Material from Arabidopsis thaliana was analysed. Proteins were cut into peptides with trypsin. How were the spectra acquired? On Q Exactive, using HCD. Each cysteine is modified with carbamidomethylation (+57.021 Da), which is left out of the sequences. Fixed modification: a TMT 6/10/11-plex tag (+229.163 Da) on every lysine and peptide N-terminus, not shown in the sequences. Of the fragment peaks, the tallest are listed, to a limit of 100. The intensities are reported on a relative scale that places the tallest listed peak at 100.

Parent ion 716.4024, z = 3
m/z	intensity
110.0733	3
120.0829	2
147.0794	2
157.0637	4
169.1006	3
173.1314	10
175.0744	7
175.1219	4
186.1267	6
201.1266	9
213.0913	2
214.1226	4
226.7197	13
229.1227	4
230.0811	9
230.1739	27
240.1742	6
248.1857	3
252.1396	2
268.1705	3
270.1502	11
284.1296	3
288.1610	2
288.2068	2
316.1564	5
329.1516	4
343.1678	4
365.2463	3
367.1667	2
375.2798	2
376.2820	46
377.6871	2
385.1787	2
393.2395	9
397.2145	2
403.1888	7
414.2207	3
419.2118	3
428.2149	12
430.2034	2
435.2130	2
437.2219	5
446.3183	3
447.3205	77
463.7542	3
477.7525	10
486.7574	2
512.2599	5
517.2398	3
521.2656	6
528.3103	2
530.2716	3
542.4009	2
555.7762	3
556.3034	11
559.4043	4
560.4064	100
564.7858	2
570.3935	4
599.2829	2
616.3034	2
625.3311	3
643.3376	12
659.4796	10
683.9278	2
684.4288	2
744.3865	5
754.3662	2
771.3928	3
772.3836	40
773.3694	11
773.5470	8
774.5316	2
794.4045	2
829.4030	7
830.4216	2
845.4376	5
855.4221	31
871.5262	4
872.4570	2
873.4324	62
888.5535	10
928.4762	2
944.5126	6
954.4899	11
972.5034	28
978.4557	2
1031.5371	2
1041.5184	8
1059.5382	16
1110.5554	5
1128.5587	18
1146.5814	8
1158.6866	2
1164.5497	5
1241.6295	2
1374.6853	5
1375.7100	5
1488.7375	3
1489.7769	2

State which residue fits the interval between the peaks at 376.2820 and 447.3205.
The difference is 71.0385, which corresponds to alanine (A), residue mass 71.0371.

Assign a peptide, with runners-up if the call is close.
- YYSETVSSLN(deam)NVLAK (90%)
- YYSETVSSLNN(deam)VLAK (10%)
The fragments leave the site open.

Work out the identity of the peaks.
[(376.2820, "y1"), (447.3205, "y2"), (560.4064, "y3"), (659.4796, "y4"), (888.5535, "y6"), (393.2395, "b1"), (556.3034, "b2"), (643.3376, "b3"), (772.3836, "b4"), (873.4324, "b5"), (972.5034, "b6"), (1059.5382, "b7"), (1374.6853, "b10"), (1488.7375, "b11"), (542.4009, "y3-H2O"), (871.5262, "y6-NH3"), (1158.6866, "y9-NH3"), (625.3311, "b3-H2O"), (754.3662, "b4-H2O"), (855.4221, "b5-H2O"), (954.4899, "b6-H2O"), (1041.5184, "b7-H2O"), (1128.5587, "b8-H2O"), (365.2463, "a1"), (528.3103, "a2"), (744.3865, "a4"), (845.4376, "a5"), (944.5126, "a6"), (1031.5371, "a7"), (147.0794, "int. SS-CO"), (157.0637, "int. SS-H2O"), (173.1314, "int. TV-CO"), (175.0744, "int. SS"), (186.1267, "int. NV-CO"), (201.1266, "int. TV"), (214.1226, "int. NV"), (229.1227, "int. LN(deam)"), (230.0811, "int. N(deam)N"), (270.1502, "int. TVS-H2O"), (288.1610, "int. TVS"), (316.1564, "int. SLN(deam)"), (329.1516, "int. N(deam)NV"), (343.1678, "int. LN(deam)N"), (403.1888, "int. SSLN(deam)"), (430.2034, "int. SLN(deam)N"), (230.1739, "cleaved tag"), (1375.7100, "b10+i")]

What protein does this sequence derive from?
Oxygen-evolving enhancer protein 3-2, chloroplastic (PSBQ2, Q41932), residues 214 to 228; it is shared, with other genes numbering 1.

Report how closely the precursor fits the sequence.
The m/z should be 716.3927 in theory, so the error is +13.5 ppm.